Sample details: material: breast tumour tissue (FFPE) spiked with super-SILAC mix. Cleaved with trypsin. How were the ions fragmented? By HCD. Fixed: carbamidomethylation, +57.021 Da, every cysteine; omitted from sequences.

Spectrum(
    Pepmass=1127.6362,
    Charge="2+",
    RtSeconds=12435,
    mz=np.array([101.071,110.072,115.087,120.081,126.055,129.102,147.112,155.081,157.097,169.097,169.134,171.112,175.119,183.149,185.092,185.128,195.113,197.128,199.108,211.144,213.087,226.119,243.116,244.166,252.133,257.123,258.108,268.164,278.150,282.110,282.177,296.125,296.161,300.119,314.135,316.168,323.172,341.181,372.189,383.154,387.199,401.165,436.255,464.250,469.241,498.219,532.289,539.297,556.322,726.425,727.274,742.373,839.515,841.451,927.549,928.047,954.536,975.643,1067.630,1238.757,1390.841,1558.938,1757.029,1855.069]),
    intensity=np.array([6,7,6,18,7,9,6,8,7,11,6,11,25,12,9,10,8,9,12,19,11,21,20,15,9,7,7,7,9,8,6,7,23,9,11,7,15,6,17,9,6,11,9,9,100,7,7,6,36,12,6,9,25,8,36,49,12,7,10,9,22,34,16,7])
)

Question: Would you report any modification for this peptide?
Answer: No modification to report.

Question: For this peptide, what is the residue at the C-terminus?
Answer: Residue: arginine (R).

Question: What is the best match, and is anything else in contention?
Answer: {"TPDSPPTPAPLLLDLGIPVGQR": "high, 99%"}

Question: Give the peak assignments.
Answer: 101.071 [immonium Q] | 171.112 [a2] | 175.119 [y1] | 199.108 [b2] | 268.164 [internal GIP] | 278.150 [internal PPT-18] | 282.110 [internal PDS-18] | 296.125 [b3-18] | 296.161 [internal PPT] | 300.119 [internal PDS] | 314.135 [b3] | 383.154 [b4-18] | 401.165 [b4] | 464.250 [internal PPTPA] | 498.219 [b5] | 539.297 [y5-17] | 556.322 [y5] | 726.425 [y7] | 839.515 [y8] | 927.549 [y18^2] | 928.047 [y18^2+i] | 954.536 [y9] | 1067.630 [y10] | 1390.841 [y13] | 1558.938 [y15] | 1757.029 [y17]

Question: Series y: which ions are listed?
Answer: y1, y5, y7, y8, y9, y10, y13, y15, y17 and y18.

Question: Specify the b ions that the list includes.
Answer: b2, b3, b4 and b5.

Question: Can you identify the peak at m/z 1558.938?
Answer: m/z 1558.938 is assigned as y15, that is, the last 15 residues (PAPLLLDLGIPVGQR), charge 1+.

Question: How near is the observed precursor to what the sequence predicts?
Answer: The error is +9.3 ppm, given a calculated m/z of 1127.6257.